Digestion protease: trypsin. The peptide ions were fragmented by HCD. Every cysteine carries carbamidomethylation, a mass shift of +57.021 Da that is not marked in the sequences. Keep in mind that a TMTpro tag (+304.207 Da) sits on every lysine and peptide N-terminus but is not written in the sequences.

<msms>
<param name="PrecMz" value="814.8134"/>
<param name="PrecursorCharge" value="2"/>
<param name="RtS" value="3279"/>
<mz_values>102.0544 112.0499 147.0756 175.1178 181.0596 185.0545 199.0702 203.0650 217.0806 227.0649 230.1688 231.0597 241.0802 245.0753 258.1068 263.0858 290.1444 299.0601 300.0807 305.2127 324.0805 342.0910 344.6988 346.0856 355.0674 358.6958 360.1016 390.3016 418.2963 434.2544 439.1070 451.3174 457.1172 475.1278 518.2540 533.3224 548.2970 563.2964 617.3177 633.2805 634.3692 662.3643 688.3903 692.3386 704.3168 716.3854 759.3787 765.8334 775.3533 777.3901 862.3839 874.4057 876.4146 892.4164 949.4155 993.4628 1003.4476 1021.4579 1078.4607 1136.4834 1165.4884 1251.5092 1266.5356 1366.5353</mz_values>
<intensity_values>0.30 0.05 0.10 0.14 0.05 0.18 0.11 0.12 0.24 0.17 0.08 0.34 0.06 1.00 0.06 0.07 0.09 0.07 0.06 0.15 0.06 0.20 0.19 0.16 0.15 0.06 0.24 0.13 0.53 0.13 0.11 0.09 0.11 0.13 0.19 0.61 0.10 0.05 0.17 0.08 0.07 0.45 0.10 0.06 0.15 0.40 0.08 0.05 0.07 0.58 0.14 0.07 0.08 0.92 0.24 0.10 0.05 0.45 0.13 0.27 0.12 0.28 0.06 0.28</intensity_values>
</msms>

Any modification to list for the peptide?
No modification to report.

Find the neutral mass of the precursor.
Evaluating 2 × (m/z − 1.00728) gives 1627.612 Da.

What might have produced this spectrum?
LDEDDEDDDED - 0.99

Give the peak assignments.
ion	m/z
imm(E)	102.05
int(DD-CO)	203.07
int(DD)	231.06
y(2)-H2O	245.08
y(2)	263.09
intact tag	305.21
int(DDD)	346.09
y(3)-H2O	360.10
a(1)	390.30
b(1)	418.30
y(4)-H2O	475.13
b(2)	533.32
a(3)	634.37
b(3)	662.36
b(4)-H2O	759.38
b(4)	777.39
b(5)-H2O	874.41
b(5)	892.42
a(6)	993.46
b(6)-H2O	1003.45
b(6)	1021.46
b(7)	1136.48
b(8)	1251.51
b(9)	1366.54

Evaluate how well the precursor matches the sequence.
The theoretical value, m/z 814.8164, yields a relative error of -3.6 ppm.

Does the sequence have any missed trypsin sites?
It has none.

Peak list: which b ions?
b1, b2, b3, b4, b5, b6, b7, b8 and b9.